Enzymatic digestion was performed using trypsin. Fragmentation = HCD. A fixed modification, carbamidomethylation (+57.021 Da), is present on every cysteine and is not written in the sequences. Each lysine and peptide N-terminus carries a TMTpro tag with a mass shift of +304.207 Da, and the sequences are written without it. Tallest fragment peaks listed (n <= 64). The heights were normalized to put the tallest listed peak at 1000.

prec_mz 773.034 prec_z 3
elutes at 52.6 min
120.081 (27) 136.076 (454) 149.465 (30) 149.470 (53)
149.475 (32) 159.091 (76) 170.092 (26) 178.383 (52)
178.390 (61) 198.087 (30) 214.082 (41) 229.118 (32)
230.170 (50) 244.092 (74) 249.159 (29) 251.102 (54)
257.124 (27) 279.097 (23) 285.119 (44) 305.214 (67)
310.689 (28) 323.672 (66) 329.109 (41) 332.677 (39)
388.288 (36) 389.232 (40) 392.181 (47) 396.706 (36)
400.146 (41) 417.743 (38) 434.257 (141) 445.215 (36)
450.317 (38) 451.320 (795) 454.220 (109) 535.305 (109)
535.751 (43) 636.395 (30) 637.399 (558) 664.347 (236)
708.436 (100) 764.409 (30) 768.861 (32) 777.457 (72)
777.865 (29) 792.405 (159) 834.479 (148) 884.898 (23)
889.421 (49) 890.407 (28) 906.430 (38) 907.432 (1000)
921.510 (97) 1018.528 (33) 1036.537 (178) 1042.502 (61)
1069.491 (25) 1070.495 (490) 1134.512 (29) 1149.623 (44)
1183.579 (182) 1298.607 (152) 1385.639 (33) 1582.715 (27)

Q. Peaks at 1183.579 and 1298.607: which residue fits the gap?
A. Gap 115.028: aspartate (D), residue mass 115.027.

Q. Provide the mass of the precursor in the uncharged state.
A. 2316.080 Da, the result of (m/z minus 1.00728) times 3.

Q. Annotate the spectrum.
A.
y1 +K: 451.320
y2 +W: 637.399
y3 +A: 708.436
y7: 1134.512
b1 +E: 434.257
b2 +T: 535.305
b3 +E: 664.347
b4 +Q: 792.405
b5 +D: 907.432
b6 +Y: 1070.495
b7 +L: 1183.579
b8 +D: 1298.607
b9 +S: 1385.639
y2-NH3^2: 310.689
y4-H3PO4: 777.457
y4-H3PO4^2: 389.232
y5-H3PO4: 834.479
y5-H3PO4^2: 417.743
y6-H3PO4: 921.510
y7-H3PO4: 1036.537
y8-H3PO4: 1149.623
b5-H2O: 889.421
b5-NH3: 890.407
b12-H3PO4: 1582.715
a4: 764.409
a6: 1042.502
internal LD: 229.118
internal QD: 244.092
internal DY-CO: 251.102
internal DY: 279.097
internal DYL: 392.181
Y immonium: 136.076
W immonium: 159.091
cleaved tag: 305.214

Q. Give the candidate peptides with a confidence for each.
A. ETEQDYLDSGS[+79.9663]AWK [0.99]

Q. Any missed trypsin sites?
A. No missed sites.

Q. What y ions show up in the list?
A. y1, y2, y3 and y7.

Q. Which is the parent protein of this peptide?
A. Sodium-coupled monocarboxylate transporter 2 (Slc5a12, Q49B93), residues 566 to 579.

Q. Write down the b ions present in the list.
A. b1, b2, b3, b4, b5, b6, b7, b8 and b9.